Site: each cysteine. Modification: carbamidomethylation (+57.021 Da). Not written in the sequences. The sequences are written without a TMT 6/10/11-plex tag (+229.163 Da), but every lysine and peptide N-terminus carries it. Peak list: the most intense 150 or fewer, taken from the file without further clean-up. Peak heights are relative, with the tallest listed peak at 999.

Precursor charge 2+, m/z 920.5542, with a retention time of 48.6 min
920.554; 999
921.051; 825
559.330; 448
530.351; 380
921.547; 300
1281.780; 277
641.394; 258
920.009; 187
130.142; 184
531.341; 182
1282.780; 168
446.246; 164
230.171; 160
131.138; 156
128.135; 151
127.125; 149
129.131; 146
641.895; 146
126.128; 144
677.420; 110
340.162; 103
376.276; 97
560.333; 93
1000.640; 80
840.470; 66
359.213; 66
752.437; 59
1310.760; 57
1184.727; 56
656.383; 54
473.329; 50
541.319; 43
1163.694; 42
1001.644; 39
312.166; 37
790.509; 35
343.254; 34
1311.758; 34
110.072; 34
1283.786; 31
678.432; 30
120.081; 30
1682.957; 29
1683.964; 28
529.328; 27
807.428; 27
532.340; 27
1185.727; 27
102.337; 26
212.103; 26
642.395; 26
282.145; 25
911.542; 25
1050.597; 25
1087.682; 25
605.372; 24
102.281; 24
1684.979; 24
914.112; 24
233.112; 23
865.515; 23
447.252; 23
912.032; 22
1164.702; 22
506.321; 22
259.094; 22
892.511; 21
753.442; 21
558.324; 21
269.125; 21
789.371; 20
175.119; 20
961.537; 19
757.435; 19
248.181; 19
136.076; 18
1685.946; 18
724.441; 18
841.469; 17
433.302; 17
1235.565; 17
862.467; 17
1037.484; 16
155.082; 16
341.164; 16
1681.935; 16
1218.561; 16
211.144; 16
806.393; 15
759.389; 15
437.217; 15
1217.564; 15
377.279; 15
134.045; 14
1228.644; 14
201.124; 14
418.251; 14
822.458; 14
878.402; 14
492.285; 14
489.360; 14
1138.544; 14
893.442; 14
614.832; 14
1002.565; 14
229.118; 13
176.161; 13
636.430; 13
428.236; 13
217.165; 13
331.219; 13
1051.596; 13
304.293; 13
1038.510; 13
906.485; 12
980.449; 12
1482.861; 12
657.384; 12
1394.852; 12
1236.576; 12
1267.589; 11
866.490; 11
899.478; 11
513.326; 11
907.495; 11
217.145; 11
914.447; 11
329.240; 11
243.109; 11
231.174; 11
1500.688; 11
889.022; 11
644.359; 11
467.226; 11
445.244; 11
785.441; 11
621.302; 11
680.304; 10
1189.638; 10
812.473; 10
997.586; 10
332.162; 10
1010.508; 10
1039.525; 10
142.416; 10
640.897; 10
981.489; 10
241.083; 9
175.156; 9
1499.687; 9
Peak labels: 376.276 y1 +K; 433.302 y2 +G; 530.351 y3 +P; 677.420 y4 +F; 790.509 y5 +L; 1000.640 y7 +PL; 1087.682 y8 +S; 1184.727 y9 +P; 1281.780 y10 +P; 641.394 y10^2+; 1394.852 y11 +L; 359.213 b1 +E; 446.246 b2 +S; 559.330 b3 +L; 656.383 b4 +P; 840.470 b6 +PS; 1050.597 b8 +PL; 1163.694 b9 +L; 1310.760 b10 +F; 513.326 y3-NH3; 428.236 b2-H2O; 541.319 b3-H2O; 822.458 b6-H2O; 331.219 a1; 418.251 a2; 531.341 a3; 812.473 a6; 911.542 prec-H2O^2+; 920.554 prec^2+; 155.082 internal PG; 201.124 internal SL; 211.144 internal LP; 282.145 internal PPS; 492.285 internal PPSPL; 120.081 immonium F; 230.171 whole tag; 126.128 tag reporter; 127.125 tag reporter; 128.135 tag reporter; 129.131 tag reporter; 130.142 tag reporter; 131.138 tag reporter; 231.174 whole tag 13C; 377.279 y1 13C; 447.252 b2 13C; 532.340 a3 13C; 560.333 b3 13C; 641.895 y10^2+ 13C; 642.395 y10^2+ 13C2; 657.384 b4 13C; 841.469 b6 13C; 921.051 prec^2+ 13C; 921.547 prec^2+ 13C2; 1001.644 y7 13C; 1051.596 b8 13C; 1164.702 b9 13C; 1185.727 y9 13C; 1282.780 y10 13C; 1283.786 y10 13C2; 1311.758 b10 13C
Top hit: ESLPPSPLLFPGK
Chance of being right: 99%
Modified residues: only the fixed ones; Theoretical neutral mass: 1839.0912 Da; Precursor mass error: +1.5 ppm; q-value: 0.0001; Neutral mass: 1839.094 Da

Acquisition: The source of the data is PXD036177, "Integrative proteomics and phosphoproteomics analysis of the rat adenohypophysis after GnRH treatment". Sampled organism(s): Rattus norvegicus. Recorded for this sample: material: adenohypophysis; multiplexed conditions: negative control and GnRH (gonadorelin) treated. Proteolysis: trypsin. Precursors were fragmented using HCD; instrument: Q Exactive HF.